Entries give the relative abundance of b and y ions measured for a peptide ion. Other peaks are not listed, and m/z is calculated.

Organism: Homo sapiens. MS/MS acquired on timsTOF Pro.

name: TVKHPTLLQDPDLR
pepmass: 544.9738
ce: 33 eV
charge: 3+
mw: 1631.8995
peakList:
  - [288.203, 100, "y2"]
  - [403.230, 24, "y3"]
  - [500.283, 54, "y4"]
  - [563.330, 33, "b5"]
  - [615.310, 20, "y5"]
  - [664.378, 13, "b6"]
  - [743.368, 30, "y6"]
  - [777.462, 35, "b7"]
  - [856.452, 31, "y7"]
  - [1133.631, 11, "b10"]
  - [1167.637, 18, "y10"]

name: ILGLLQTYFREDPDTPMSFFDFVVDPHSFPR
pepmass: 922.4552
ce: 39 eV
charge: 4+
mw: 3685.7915
peakList:
  - [227.175, 51, "b2"]
  - [284.197, 51, "b3"]
  - [397.281, 100, "b4"]
  - [419.240, 58, "y3"]
  - [428.209, 24, "y7++"]
  - [477.743, 42, "y8++"]
  - [506.272, 34, "y4"]
  - [510.365, 62, "b5"]
  - [600.812, 74, "y10++"]
  - [658.325, 37, "y11++"]
  - [667.877, 51, "b11++"]
  - [725.390, 5, "b12++"]
  - [740.384, 28, "y6"]
  - [805.394, 42, "y13++"]
  - [831.430, 40, "b14++"]
  - [848.910, 60, "y14++"]
  - [855.411, 33, "y7"]
  - [930.481, 53, "b16++"]
  - [954.479, 33, "y8"]
  - [962.956, 68, "y16++"]
  - [1013.480, 60, "y17++"]
  - [1053.548, 6, "y9"]
  - [1119.520, 32, "y19++"]
  - [1200.616, 28, "y10"]
  - [1244.099, 41, "b21++"]
  - [1315.643, 42, "y11"]

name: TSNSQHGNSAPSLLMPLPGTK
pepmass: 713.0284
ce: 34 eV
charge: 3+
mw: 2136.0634
peakList:
  - [305.182, 43, "y3"]
  - [306.689, 88, "y6++"]
  - [402.235, 100, "y4"]
  - [515.319, 38, "y5"]
  - [577.336, 34, "y11++"]
  - [584.753, 77, "b12++"]
  - [612.372, 49, "y6"]
  - [641.295, 14, "b13++"]
  - [743.412, 22, "y7"]
  - [826.344, 36, "b8"]
  - [856.496, 42, "y8"]
  - [913.376, 49, "b9"]
  - [969.580, 14, "y9"]
  - [984.413, 36, "b10"]
  - [1056.612, 46, "y10"]
  - [1153.665, 16, "y11"]
  - [1168.498, 5, "b12"]
  - [1281.582, 17, "b13"]

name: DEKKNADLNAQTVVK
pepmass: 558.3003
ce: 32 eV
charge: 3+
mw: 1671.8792
peakList:
  - [457.733, 100, "b8++"]
  - [574.356, 42, "y5"]
  - [615.310, 59, "b5"]
  - [645.393, 61, "y6"]
  - [759.436, 51, "y7"]
  - [801.374, 53, "b7"]
  - [872.520, 93, "y8"]

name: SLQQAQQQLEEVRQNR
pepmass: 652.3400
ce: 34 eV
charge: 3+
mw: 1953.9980
peakList:
  - [522.283, 68, "y8++"]
  - [586.313, 43, "y9++"]
  - [650.342, 33, "y10++"]
  - [656.336, 39, "b6"]
  - [714.371, 73, "y11++"]
  - [749.890, 100, "y12++"]
  - [801.433, 31, "y6"]
  - [813.919, 58, "y13++"]
  - [877.948, 64, "y14++"]

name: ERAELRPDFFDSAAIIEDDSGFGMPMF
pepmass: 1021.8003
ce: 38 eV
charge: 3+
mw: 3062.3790
peakList:
  - [297.127, 63, "y2"]
  - [394.180, 93, "y3"]
  - [582.241, 42, "y5"]
  - [688.833, 52, "b11++"]
  - [732.349, 25, "b12++"]
  - [767.868, 50, "b13++"]
  - [786.331, 19, "y7"]
  - [803.386, 100, "b14++"]
  - [859.928, 72, "b15++"]
  - [873.363, 42, "y8"]
  - [916.471, 52, "b16++"]
  - [980.992, 40, "b17++"]
  - [1038.505, 27, "b18++"]
  - [1139.535, 64, "b20++"]
  - [1168.046, 44, "b21++"]
  - [1232.460, 23, "y11"]
  - [1241.580, 40, "b22++"]
  - [1270.090, 5, "b23++"]
  - [1335.611, 75, "b24++"]
  - [1376.659, 14, "b11"]
  - [1449.657, 40, "b26++"]

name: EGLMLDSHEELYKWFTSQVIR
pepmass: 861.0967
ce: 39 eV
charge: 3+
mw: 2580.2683
peakList:
  - [300.155, 85, "b3"]
  - [431.196, 67, "b4"]
  - [544.280, 93, "b5"]
  - [582.830, 58, "y9++"]
  - [602.362, 66, "y5"]
  - [627.787, 50, "b11++"]
  - [703.410, 7, "y6"]
  - [785.425, 80, "y12++"]
  - [850.478, 30, "y7"]
  - [1019.505, 100, "y16++"]
  - [1036.557, 20, "y8"]
  - [1076.047, 51, "y17++"]
  - [1141.483, 84, "b10"]
  - [1141.567, 87, "y18++"]
  - [1164.652, 74, "y9"]